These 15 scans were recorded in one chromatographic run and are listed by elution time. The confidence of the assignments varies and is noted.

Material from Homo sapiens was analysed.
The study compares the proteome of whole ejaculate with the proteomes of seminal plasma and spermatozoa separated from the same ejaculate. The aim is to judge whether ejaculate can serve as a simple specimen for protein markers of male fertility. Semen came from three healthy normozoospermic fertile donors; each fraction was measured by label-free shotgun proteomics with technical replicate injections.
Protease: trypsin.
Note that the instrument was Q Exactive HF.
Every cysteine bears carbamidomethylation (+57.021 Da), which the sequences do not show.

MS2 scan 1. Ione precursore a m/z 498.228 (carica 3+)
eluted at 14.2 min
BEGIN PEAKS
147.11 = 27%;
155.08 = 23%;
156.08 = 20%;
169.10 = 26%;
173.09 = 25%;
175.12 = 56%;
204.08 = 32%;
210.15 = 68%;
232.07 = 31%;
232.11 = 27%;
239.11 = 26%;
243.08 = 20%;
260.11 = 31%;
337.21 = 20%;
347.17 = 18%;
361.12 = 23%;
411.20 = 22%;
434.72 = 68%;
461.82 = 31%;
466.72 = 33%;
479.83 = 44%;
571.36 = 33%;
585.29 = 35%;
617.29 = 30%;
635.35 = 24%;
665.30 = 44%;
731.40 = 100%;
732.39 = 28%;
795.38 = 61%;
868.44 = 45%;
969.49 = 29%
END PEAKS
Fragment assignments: 175.12 y1; 232.11 a2; 260.11 b2; 361.12 internal-CAE; 434.72 y7-CH4SO++; 466.72 y7++; 585.29 y10-CH4SO++; 617.29 y10++; 635.35 y5; 795.38 y6; 868.44 y7-CH4SO; 969.49 y8-CH4SO
Ranked matches:
1. VCAETHCSM[+15.9949]LLR: probable
Formula: C59H101N19O20S3 | Calculated monoisotopic mass: 1491.6632 Da | Cleavages seen: 5 of 11 | Residues whose order the peaks leave open: V1-C2, A3-T5, S8-L11

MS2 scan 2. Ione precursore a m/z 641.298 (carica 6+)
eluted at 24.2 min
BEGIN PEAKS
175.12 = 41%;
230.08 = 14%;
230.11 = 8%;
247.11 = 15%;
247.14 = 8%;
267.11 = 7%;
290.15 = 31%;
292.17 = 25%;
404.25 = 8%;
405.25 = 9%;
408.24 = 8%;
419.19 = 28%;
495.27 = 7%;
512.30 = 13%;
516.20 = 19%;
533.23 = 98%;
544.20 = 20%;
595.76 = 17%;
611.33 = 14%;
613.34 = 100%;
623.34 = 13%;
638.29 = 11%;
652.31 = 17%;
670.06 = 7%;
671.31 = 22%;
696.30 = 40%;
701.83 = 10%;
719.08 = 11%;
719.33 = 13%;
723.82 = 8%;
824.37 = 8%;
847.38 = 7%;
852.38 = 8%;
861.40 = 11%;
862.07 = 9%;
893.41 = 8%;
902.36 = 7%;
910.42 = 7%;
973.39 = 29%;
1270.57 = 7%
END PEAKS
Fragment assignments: 175.12 y1; 230.11 internal-TQ; 290.15 y2; 292.17 b2; 419.19 y3; 516.20 y4-NH3; 533.23 y4; 595.76 b10++; 638.29 precursor-H2O^6; 652.31 b11++; 671.31 b17+++; 696.30 y5; 701.83 b12++; 847.38 b22+++; 852.38 b7; 1270.57 b22++
Ranked matches:
1. YKQESSESHNIVITEHEVAQDDHLTQQYNEDR: probable
Formula: C161H244N48O62 | Calculated monoisotopic mass: 3841.7416 Da | Cleavages seen: 12 of 31 | Residues whose order the peaks leave open: Y1-K2, Q3-E7, S8-N10, I13-E17, V18-D22, H23-Q27

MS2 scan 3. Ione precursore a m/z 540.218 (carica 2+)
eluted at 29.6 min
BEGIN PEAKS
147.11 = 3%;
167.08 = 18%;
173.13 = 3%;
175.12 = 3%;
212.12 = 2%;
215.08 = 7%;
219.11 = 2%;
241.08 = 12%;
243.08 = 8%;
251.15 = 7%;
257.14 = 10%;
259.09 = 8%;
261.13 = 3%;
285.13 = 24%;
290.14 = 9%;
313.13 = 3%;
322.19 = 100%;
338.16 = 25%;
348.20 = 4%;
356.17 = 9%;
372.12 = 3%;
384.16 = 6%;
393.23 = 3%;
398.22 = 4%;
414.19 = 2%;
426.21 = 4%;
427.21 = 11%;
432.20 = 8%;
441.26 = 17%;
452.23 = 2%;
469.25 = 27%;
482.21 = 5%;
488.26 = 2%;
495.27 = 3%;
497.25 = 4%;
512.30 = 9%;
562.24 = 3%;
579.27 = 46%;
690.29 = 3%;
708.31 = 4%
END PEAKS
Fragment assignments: 215.08 a2; 241.08 internal-EE-H2O; 243.08 b2; 259.09 internal-EE; 322.19 y2; 372.12 b3; 414.19 internal-PCR; 482.21 y3; 562.24 y4-NH3; 579.27 y4; 708.31 y5
Ranked matches:
1. [-17.0265]-QMEEPCRF: confident
Formula: C45H66N12O15S2 | Calculated monoisotopic mass: 1078.4212 Da | Cleavages seen: 5 of 7 | Residues whose order the peaks leave open: Q1-M2, R7-F8

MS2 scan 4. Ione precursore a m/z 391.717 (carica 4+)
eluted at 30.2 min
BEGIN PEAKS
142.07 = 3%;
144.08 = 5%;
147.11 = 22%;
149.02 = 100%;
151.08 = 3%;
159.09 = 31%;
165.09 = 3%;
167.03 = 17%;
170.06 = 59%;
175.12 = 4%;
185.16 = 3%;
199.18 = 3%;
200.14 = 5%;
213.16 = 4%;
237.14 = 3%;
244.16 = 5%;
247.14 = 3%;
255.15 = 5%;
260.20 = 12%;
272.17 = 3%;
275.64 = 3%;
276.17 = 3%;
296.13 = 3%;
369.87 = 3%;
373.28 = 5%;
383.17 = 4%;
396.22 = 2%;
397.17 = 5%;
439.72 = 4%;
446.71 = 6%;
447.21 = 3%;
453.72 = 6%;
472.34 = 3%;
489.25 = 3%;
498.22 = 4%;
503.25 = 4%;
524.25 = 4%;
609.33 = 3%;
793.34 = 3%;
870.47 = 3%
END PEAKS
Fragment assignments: 147.11 y1; 159.09 Imm-W; 260.20 y2; 272.17 a2; 296.13 internal-GTH; 373.28 y3; 472.34 y4; 870.47 y7
Ranked matches:
1. WLGTHVCTHVILK: probable
Formula: C72H114N20O17S | Calculated monoisotopic mass: 1562.8392 Da | Cleavages seen: 5 of 12 | Residues whose order the peaks leave open: W1-V6, C7-H9

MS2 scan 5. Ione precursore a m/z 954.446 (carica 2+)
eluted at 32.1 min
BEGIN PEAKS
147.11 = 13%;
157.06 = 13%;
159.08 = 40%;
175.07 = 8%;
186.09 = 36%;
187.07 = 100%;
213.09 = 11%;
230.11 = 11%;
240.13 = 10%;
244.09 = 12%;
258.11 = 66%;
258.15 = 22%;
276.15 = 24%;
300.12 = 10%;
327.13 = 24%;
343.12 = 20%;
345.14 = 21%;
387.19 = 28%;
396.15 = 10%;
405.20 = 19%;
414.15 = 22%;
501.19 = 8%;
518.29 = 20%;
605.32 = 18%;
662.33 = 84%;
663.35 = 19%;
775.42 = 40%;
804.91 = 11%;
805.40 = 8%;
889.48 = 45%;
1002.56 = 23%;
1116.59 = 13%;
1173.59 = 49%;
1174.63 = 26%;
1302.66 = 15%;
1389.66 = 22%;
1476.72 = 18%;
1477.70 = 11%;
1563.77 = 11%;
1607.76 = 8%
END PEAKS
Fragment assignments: 147.11 y1; 157.06 internal-SS-H2O; 159.08 a2; 175.07 internal-SS; 187.07 b2; 230.11 a3; 258.11 b3; 258.15 y2-H2O; 276.15 y2; 327.13 b4-H2O; 345.14 b4; 387.19 y3-H2O; 405.20 y3; 414.15 b5-H2O; 501.19 b6-H2O; 518.29 y4; 605.32 y5; 662.33 y6; 775.42 y7; 889.48 y8; 1002.56 y9; 1116.59 y10; 1173.59 y11; 1302.66 y12; 1476.72 y14; 1563.77 y15
Ranked matches:
1. DAASSSSEGNLNLGSLEEK: confident
Formula: C76H126N22O35 | Calculated monoisotopic mass: 1906.8756 Da | Cleavages seen: 16 of 18 | Residues whose order the peaks leave open: D1-A2

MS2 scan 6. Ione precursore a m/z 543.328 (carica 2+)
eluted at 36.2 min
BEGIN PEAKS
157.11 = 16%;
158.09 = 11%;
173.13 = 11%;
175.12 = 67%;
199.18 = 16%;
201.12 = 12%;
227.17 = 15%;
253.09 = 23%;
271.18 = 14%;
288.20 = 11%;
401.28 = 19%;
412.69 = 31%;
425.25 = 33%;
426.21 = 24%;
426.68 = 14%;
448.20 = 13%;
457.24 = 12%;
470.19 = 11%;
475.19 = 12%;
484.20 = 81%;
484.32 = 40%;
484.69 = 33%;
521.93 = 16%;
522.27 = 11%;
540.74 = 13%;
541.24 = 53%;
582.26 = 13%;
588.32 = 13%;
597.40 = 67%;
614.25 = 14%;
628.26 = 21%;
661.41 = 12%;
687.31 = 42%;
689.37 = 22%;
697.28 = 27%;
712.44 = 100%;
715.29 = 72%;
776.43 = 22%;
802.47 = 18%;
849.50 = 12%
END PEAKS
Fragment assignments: 157.11 y1-H2O; 158.09 y1-NH3; 175.12 y1; 588.32 y4; 689.37 y5; 802.47 y6
Ranked matches:
1. LGILTHLYR: probable
Formula: C51H84N14O12 | Calculated monoisotopic mass: 1084.6393 Da | Cleavages seen: 4 of 8 | Residues whose order the peaks leave open: L1-I3, H6-Y8

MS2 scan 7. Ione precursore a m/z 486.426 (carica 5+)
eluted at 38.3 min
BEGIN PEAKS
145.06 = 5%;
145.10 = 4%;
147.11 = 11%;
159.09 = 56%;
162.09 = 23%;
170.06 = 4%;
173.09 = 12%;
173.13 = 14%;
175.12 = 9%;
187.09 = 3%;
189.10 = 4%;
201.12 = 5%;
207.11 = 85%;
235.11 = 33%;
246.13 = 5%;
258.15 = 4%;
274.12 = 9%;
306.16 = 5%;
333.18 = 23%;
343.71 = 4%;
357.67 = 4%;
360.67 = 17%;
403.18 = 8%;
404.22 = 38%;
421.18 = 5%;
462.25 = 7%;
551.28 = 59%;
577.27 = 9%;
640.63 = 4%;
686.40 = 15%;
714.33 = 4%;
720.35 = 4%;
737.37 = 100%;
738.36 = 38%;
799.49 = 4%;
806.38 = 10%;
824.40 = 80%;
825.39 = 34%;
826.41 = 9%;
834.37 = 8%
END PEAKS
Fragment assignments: 145.06 b2; 159.09 Imm-W; 175.12 y1; 274.12 b3-H2O; 357.67 y5++; 462.25 y3; 577.27 y4; 714.33 y5
Ranked matches:
1. GSFSIQHTYHVDINDHDWTR: probable
Formula: C107H150N32O34 | Calculated monoisotopic mass: 2427.0992 Da | Cleavages seen: 5 of 19 | Residues whose order the peaks leave open: G1-S2, F3-D15, W18-T19

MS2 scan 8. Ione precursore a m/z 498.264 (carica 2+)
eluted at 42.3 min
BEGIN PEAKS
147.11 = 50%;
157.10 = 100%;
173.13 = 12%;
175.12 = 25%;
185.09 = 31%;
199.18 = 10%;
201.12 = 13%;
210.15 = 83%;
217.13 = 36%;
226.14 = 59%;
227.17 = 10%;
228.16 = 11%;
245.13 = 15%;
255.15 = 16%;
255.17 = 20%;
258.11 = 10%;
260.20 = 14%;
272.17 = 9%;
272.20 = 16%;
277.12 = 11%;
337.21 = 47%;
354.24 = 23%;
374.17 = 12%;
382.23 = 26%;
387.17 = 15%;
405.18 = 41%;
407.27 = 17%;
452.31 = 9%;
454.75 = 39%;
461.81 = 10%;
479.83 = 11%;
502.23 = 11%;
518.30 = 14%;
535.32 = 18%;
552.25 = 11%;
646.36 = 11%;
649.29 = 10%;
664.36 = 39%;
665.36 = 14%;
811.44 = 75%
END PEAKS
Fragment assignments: 147.11 y1; 157.10 a2; 185.09 b2; 217.13 internal-PF-CO; 245.13 internal-PF; 258.11 internal-EQ; 260.20 y2; 277.12 internal-FE; 374.17 internal-PFE; 387.17 internal-FEQ-H2O; 405.18 internal-FEQ; 407.27 y3; 454.75 y7++; 502.23 internal-PFEQ; 518.30 y4-NH3; 535.32 y4; 646.36 y5-H2O; 649.29 internal-PFEQF; 664.36 y5; 811.44 y6
Ranked matches:
1. SPFEQFLK: confident
Formula: C48H70N10O13 | Calculated monoisotopic mass: 994.5124 Da | Cleavages seen: 7 of 7 | Residues whose order the peaks leave open: none

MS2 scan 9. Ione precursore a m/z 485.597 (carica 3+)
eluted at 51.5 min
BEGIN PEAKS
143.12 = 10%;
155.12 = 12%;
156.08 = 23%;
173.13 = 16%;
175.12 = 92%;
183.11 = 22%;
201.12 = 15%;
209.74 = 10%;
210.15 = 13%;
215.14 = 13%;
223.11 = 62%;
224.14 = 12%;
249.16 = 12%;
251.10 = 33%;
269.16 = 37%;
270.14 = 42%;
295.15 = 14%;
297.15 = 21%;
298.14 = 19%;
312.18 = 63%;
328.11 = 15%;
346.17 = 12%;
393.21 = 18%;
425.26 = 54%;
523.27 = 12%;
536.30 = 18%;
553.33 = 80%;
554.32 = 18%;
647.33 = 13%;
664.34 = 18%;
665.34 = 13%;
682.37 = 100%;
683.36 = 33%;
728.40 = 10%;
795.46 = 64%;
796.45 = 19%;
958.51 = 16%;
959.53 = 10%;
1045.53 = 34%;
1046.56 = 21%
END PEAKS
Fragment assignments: 175.12 y1; 183.11 a2; 295.15 y2-NH3; 312.18 y2; 393.21 b4-H2O; 425.26 y3
Ranked matches:
1. [-17.0265]-QVLSQQSLYLHR: probable
Formula: C65H103N19O19 | Calculated monoisotopic mass: 1453.7678 Da | Cleavages seen: 3 of 11 | Residues whose order the peaks leave open: Q1-Y9

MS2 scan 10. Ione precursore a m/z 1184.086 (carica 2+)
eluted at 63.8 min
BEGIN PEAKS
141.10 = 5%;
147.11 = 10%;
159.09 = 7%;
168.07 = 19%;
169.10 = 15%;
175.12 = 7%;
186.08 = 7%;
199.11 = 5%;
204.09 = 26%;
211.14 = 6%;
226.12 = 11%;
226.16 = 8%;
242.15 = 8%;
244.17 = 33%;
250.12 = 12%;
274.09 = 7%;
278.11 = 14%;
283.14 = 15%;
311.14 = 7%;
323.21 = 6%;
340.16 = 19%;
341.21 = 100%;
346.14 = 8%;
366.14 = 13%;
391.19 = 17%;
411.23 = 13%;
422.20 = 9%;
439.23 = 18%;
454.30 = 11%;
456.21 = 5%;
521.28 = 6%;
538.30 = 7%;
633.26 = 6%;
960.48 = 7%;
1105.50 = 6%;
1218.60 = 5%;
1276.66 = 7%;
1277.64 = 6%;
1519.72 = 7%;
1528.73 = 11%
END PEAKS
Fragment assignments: 147.11 y1; 226.12 internal-PAG; 226.16 y2-H2O; 244.17 y2; 283.14 a2; 311.14 b2; 323.21 y3-H2O; 340.16 internal-PAGN; 341.21 y3; 454.30 y4; 538.30 internal-PAGNVV; 633.26 b6-NH3; 1276.66 y11; 1519.72 y13
Ranked matches:
1. YFPAGNVVNEGFFEENVLPPK: probable
Formula: C112H159N25O32 | Calculated monoisotopic mass: 2366.1583 Da | Cleavages seen: 7 of 20 | Residues whose order the peaks leave open: Y1-F2, P3-V8, N9-E10, G11-V17

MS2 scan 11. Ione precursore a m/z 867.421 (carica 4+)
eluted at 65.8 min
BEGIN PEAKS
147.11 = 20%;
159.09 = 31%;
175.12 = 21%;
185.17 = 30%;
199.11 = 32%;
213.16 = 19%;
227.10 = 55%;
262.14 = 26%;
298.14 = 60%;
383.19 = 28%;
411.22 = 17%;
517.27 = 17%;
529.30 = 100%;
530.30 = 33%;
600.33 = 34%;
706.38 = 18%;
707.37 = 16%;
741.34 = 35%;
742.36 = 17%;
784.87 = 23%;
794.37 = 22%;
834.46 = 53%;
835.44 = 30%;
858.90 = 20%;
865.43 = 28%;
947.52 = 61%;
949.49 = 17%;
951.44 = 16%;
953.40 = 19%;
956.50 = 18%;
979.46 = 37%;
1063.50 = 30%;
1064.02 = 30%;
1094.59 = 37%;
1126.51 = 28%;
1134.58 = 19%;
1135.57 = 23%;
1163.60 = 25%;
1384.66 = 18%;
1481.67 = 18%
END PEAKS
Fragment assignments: 147.11 y1; 185.17 a2; 199.11 internal-PE-CO; 213.16 b2; 227.10 internal-PE; 262.14 y2; 411.22 internal-PEAL; 529.30 y5; 600.33 y6; 706.38 b6; 741.34 y13++; 784.87 y14++; 834.46 b7; 947.52 b8; 956.50 y9; 1063.50 y19++; 1094.59 b9; 1384.66 y12; 1481.67 y13
Ranked matches:
1. VIQLHDQLFSCPEALFSPCHMNLEAPGIDK: probable
Formula: C153H236N40O46S3 | Calculated monoisotopic mass: 3465.6520 Da | Cleavages seen: 14 of 29 | Residues whose order the peaks leave open: V1-I2, Q3-D6, S10-C11, P12-F16, C19-M21, N22-E24, P26-I28

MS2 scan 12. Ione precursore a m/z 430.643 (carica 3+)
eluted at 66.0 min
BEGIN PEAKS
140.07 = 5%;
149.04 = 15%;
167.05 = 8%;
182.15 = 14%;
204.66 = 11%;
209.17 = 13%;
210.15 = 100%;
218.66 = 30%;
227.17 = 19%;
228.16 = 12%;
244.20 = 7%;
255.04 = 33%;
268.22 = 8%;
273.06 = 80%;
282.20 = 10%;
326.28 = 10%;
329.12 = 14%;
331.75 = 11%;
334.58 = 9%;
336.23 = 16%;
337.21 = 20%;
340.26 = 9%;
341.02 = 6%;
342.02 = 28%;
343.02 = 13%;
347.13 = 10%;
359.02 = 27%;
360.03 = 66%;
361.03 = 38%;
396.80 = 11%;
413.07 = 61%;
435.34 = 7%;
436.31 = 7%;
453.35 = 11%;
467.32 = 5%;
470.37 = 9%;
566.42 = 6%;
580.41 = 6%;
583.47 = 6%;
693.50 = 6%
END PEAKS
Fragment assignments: 209.17 b2-H2O; 227.17 b2; 340.26 b3; 435.34 b4-H2O; 453.35 b4; 566.42 b5; 580.41 y10-NH3++
Ranked matches:
1. LLLLLLLLPLR: likely

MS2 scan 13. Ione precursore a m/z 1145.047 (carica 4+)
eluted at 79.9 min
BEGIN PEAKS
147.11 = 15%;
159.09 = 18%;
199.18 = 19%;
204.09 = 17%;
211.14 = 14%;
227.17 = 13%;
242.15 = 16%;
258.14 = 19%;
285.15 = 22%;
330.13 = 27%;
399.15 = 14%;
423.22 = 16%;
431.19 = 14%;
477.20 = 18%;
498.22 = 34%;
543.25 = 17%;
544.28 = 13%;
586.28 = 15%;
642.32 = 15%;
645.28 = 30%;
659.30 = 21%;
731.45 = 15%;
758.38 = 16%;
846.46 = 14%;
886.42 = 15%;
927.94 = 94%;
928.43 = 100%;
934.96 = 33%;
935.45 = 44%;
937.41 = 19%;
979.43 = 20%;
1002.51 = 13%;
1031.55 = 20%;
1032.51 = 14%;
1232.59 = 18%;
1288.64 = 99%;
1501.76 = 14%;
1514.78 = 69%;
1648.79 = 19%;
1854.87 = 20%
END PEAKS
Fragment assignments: 147.11 y1; 199.18 a2; 227.17 b2; 258.14 y2-H2O; 285.15 internal-NGL; 423.22 y3; 586.28 y4; 927.94 y15++; 1232.59 b11; 1854.87 y15
Ranked matches:
1. LIMYSAHDTTVSGLQM[+15.9949]ALDVYNGLLPPYASCHLTELYFEK: possible

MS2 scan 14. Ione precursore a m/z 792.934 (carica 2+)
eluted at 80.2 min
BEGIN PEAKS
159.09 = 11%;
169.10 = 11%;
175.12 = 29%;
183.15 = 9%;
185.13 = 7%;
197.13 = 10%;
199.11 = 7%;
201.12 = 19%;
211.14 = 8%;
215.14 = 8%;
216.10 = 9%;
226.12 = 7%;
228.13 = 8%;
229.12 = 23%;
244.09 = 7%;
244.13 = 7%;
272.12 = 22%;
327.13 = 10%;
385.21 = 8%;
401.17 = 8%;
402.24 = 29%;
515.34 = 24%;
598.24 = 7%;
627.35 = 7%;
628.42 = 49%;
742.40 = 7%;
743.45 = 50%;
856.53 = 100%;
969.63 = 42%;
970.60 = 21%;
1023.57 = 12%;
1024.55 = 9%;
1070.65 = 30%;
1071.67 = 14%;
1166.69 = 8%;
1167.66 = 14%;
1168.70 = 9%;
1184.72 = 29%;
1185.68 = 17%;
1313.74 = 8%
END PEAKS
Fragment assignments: 175.12 y1; 197.13 internal-TI-H2O; 201.12 internal-VE-CO; 215.14 internal-TI; 216.10 internal-NT; 228.13 internal-LGG; 229.12 internal-VE; 244.09 internal-EN; 244.13 a3; 272.12 b3; 385.21 y4-NH3; 401.17 b4; 402.24 y4; 515.34 y5; 598.24 b6-H2O; 628.42 y6; 743.45 y7; 856.53 y8; 969.63 y9; 1070.65 y10; 1166.69 y11-H2O; 1167.66 y11-NH3; 1184.72 y11; 1313.74 y12
Ranked matches:
1. GDVENTILDILGGLR: confident
Formula: C68H117N19O24 | Calculated monoisotopic mass: 1583.8519 Da | Cleavages seen: 10 of 14 | Residues whose order the peaks leave open: G1-V3, G12-L14

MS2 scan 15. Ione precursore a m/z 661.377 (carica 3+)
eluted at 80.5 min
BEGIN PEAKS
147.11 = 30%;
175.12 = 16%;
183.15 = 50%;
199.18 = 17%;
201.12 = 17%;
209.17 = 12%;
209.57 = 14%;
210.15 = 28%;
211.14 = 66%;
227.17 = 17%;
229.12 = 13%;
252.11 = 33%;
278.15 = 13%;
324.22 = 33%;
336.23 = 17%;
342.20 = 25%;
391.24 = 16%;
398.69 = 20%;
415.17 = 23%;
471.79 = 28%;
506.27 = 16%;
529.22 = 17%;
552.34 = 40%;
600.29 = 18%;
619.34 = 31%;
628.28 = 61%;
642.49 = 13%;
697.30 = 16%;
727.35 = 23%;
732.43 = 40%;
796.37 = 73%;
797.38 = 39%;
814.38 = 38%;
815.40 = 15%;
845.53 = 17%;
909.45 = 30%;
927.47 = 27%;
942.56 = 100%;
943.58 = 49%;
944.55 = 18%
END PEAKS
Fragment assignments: 147.11 y1; 183.15 internal-IP-CO; 199.18 internal-LI-CO; 201.12 internal-SL; 211.14 internal-IP; 227.17 internal-LI; 229.12 internal-LD; 252.11 b2; 278.15 y2; 342.20 internal-ILD; 391.24 y3; 398.69 b8-H2O++; 415.17 b3; 471.79 y8++; 506.27 y4; 529.22 b5; 552.34 internal-PLILD; 619.34 y5; 628.28 b6; 727.35 b7; 732.43 y6; 796.37 b8-H2O; 814.38 b8; 845.53 y7; 909.45 b9-H2O; 927.47 b9; 942.56 y8
Ranked matches:
1. NHYGGVVSLIPLILDLMK: confident
Formula: C92H152N22O24S | Calculated monoisotopic mass: 1981.1071 Da | Cleavages seen: 15 of 17 | Residues whose order the peaks leave open: N1-H2